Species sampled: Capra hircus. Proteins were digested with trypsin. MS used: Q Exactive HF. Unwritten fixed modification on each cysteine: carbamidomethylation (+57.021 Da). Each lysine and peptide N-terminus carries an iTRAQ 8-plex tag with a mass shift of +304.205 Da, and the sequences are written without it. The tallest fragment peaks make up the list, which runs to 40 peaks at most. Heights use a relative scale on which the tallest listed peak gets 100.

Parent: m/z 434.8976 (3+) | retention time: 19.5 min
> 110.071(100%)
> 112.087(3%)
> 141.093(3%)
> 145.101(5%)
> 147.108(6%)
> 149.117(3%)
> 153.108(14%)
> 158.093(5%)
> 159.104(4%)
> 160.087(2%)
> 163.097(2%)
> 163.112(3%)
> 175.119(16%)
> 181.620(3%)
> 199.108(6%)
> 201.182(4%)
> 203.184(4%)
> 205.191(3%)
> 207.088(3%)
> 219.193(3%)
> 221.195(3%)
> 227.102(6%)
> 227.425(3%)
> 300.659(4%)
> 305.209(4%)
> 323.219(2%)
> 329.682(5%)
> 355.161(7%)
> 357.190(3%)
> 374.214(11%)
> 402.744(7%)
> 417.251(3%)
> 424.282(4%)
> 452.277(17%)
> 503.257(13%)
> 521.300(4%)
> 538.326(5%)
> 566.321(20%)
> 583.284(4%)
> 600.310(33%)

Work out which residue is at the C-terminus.
Residue: arginine (R).

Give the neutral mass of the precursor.
(m/z − 1.00728) × 3 = 1301.671 Da.

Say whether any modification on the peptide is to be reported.
No, nothing to report.

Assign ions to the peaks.
H immonium = 110.071, y5 = 600.310, b2 = 566.321, b1 = 452.277, y1 = 175.119, y4 = 503.257, y3 = 374.214, PEQ internal = 355.161, PE-CO internal = 199.108, PE internal = 227.102, a2 = 538.326, y1-NH3 = 158.093, y5++ = 300.659, y5-NH3 = 583.284, a1 = 424.282, R-NH3 immonium = 112.087, y3-NH3 = 357.190

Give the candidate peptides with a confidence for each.
FNHPEQAR
Assignment confidence: 0.99

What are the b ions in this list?
b1 and b2.

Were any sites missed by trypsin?
No missed cleavages.

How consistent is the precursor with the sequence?
The expected m/z is 434.9001, making the error -5.6 ppm.

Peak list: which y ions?
y1, y3, y4 and y5.